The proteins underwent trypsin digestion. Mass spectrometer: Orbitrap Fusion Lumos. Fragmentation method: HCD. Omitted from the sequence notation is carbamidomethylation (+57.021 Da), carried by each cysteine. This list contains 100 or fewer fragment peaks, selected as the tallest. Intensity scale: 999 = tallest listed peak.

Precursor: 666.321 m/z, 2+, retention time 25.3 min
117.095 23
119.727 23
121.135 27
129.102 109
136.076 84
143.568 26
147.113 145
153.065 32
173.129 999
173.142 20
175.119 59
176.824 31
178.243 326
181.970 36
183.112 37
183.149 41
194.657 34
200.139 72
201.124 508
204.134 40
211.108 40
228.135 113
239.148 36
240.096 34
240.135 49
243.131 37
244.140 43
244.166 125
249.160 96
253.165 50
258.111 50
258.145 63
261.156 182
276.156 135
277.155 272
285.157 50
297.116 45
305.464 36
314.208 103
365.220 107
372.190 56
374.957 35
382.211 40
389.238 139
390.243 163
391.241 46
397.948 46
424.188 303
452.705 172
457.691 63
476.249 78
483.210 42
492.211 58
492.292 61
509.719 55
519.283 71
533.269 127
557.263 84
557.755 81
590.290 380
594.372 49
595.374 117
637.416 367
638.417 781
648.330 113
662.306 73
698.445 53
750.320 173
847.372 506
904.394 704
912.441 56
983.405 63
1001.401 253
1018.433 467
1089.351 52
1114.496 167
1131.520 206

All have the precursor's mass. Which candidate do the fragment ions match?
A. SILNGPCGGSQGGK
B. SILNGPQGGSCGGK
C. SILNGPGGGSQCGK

Option: A; peptide: SILNGPCGGSQGGK. Counting the matched b and y ions gives 16 for A, 13 for B and 12 for C.

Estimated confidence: firm
Peak identities: y1-18 (129.102); y1 (147.113); a2 (173.129); b2-18 (183.112); internal LN-28 (200.139); b2 (201.124); y2 (204.134); internal LN (228.135); y3 (261.156); internal LNG (285.157); b3 (314.208); y4-17 (372.190); internal LNGP (382.211); y9^2 (424.188); y10^2 (452.705); y5 (476.249); y11^2 (509.719); y6 (533.269); y12-18^2 (557.263); y12-17^2 (557.755); y7 (590.290); y8 (750.320); y9 (847.372); y10 (904.394); y11-17 (1001.401); y11 (1018.433); y12-17 (1114.496); y12 (1131.520)